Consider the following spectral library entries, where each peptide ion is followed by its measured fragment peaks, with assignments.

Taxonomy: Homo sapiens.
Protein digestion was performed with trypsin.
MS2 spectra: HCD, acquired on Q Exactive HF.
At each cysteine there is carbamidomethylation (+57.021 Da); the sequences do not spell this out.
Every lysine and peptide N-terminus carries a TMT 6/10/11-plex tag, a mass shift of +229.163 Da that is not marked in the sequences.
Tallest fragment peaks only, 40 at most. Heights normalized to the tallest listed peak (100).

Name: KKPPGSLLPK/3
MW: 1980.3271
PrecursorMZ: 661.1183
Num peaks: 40
110.0717 28
120.0811 7
159.1394 8
173.1498 7
175.1190 7
176.1598 6
176.1661 5
185.1273 16
186.1531 5
188.1598 7
230.1703 100 intact tag
230.1767 26
248.1809 14
248.1874 5
376.2758 34 y1
458.8496 11
469.8262 7
472.8469 10 b2++
473.3289 71 y2
519.3608 6
536.3925 6
537.3401 6
586.4124 6 y3
587.4291 13 b1
604.4550 7
627.9283 7
641.9268 15 b6++
684.4717 11
698.4677 15 b7++
741.0118 6
755.0100 8 b8++
787.5630 6
789.5688 5
912.1108 8
912.6083 13
944.6877 10 b2
1037.6552 13 y8
1144.7462 5
1162.7701 35
1351.8896 6
Confidence: high, 99%